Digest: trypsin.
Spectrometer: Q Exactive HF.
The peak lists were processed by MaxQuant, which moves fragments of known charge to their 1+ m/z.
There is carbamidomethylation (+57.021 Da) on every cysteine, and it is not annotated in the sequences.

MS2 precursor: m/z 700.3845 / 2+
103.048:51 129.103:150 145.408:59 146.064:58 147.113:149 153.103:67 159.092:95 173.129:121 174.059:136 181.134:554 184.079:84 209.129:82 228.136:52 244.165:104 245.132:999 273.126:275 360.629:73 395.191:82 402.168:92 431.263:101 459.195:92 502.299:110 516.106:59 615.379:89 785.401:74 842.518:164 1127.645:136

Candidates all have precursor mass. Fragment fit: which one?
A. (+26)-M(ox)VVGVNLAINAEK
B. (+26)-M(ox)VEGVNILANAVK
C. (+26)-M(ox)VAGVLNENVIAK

Which one? B, (+26)-M(ox)VEGVNILANAVK.

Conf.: 0.90
Interpreted peaks: 129.103 [y_1-H2O], 146.064 [a_1], 147.113 [y_1], 174.059 [b_1], 209.129 [b_2-CH4SO], 228.136 [int(NI)], 245.132 [a_2], 273.126 [b_2], 395.191 [b_4-CH4SO], 402.168 [b_3], 431.263 [y_4], 459.195 [b_4], 502.299 [y_5], 615.379 [y_6], 785.401 [b_7], 842.518 [y_8], 1127.645 [y_11]